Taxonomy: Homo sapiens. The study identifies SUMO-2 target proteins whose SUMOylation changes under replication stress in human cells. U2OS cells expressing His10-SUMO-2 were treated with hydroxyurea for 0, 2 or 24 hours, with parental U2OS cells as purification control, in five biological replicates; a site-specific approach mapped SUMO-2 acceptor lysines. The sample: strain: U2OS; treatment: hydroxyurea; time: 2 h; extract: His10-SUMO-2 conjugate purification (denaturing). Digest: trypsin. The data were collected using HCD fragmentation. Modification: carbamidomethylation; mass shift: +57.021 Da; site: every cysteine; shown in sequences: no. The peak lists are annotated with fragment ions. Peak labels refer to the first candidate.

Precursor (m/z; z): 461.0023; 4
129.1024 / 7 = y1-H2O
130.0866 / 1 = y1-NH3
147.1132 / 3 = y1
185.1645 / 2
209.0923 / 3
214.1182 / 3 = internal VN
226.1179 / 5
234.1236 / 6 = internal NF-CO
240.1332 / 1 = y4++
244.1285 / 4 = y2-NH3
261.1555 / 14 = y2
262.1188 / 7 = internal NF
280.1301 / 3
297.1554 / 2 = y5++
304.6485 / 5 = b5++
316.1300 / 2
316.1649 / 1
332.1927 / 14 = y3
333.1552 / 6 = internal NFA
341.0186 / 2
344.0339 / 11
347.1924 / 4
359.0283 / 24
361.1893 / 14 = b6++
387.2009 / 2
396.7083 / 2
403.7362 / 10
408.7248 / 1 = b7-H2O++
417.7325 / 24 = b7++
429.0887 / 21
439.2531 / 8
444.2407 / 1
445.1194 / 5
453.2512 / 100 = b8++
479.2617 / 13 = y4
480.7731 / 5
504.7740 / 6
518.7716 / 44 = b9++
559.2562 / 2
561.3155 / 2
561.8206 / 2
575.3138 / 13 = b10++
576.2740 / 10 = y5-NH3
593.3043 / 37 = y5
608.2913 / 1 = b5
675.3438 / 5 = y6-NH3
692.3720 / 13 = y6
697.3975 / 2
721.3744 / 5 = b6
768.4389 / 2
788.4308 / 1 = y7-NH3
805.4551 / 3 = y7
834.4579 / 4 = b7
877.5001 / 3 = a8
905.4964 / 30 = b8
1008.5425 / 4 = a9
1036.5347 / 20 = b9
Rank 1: HGRQELLAMLVNFANK
P(correct): 99%
PTMs: none | Elemental formula: C81H133N25O22S | Precursor error: +1.3 ppm | Share of listed intensity explained: 77% | Backbone bonds with an ion: 11 of 15